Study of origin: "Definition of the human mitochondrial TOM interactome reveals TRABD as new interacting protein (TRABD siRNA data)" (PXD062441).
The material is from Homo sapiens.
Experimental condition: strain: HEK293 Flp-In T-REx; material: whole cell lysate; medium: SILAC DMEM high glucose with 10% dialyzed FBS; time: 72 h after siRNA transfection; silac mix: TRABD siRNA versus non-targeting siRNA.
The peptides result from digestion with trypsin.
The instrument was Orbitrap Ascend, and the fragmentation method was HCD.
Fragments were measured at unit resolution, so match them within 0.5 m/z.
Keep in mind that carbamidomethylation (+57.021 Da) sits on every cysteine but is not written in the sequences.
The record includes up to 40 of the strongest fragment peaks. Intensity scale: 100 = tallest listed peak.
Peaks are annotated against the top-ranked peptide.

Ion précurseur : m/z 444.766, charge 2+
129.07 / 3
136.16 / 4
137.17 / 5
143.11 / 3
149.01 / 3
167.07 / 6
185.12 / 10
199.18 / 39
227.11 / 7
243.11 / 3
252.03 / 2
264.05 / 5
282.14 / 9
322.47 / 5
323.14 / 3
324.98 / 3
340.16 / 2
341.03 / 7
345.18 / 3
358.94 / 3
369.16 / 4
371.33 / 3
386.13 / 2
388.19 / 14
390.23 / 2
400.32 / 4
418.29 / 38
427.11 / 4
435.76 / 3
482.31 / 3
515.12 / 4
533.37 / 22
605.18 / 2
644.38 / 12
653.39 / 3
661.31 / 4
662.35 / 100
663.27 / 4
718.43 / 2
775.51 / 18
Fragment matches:
m/z 185.12: y1
m/z 282.14: y2
m/z 418.29: y3
m/z 533.37: y4
m/z 662.35: y5
m/z 775.51: y6
m/z 388.19: y6++
m/z 227.11: b2
m/z 167.07: y1-H2O
m/z 400.32: y3-H2O
m/z 644.38: y5-H2O
m/z 199.18: a2
m/z 435.76: prec-H2O++
m/z 663.27: y5 13C
Likeliest peptide: LIEDK[+8.0142]PR[+10.0083] (prob. 0.99)
Modifications: a heavy SILAC label on K5 and a heavy SILAC label on R7
Theoretical neutral mass: 887.5195 Da
Backbone bonds with an ion: 6 of 6
Protein match: Serine/arginine-rich splicing factor 6 (SRSF6, Q13247)
Location: 178-184
Measured neutral mass: 887.517 Da
Residues the ladder does not order: none